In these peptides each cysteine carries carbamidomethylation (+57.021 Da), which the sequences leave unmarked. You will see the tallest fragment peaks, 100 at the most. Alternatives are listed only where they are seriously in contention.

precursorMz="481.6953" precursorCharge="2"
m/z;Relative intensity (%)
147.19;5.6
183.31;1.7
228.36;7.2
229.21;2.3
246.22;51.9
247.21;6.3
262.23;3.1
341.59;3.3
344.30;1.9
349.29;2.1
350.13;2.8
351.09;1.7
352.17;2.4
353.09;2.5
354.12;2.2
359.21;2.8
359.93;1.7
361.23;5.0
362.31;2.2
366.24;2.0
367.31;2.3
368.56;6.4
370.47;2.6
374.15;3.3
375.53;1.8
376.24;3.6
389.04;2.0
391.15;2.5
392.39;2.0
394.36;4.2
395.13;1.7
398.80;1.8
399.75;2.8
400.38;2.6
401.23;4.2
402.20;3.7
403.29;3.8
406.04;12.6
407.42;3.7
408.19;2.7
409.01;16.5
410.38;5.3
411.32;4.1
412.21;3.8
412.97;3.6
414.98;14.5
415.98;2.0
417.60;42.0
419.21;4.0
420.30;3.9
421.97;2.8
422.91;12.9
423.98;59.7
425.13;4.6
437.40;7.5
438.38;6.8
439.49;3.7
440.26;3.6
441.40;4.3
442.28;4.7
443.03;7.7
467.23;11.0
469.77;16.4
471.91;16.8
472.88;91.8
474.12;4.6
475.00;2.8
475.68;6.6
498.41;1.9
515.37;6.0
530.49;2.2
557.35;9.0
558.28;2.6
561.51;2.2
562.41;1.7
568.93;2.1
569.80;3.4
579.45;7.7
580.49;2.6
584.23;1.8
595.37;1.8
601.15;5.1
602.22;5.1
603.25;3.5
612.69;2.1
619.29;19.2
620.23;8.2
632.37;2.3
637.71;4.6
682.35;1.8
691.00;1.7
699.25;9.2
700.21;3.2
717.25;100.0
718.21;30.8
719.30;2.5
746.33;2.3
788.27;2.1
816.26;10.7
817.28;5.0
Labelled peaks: 147.19 (y1), 246.22 (y2), 391.15 (a3), 401.23 (b3-H2O), 409.01 (b6²⁺), 419.21 (b3), 472.88 (precursor-H2O²⁺), 619.29 (b5-H3PO4), 620.23 (b5-H3PO4 M+1), 699.25 (b5-H2O), 717.25 (b5), 718.21 (b5 M+1), 816.26 (b6), 817.28 (b6 M+1)
Peptide call: M(ox)DRS(ph)MVK
Match probability: 95%
Modifications: oxidation on M1 and phosphorylation on S4 | Molecular formula: C34H64N11O15PS2 | Monoisotopic mass: 961.3762 Da | Matched intensity: 44% | Neutral mass: 961.376 Da

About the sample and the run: Sample species: Mus musculus. Sample conditions: strain: JAWS II; extract: TiO2 phosphopeptide enrichment. Tandem mass spectra were obtained on LTQ Orbitrap Elite. Expect fragment mass errors of up to 0.5 m/z.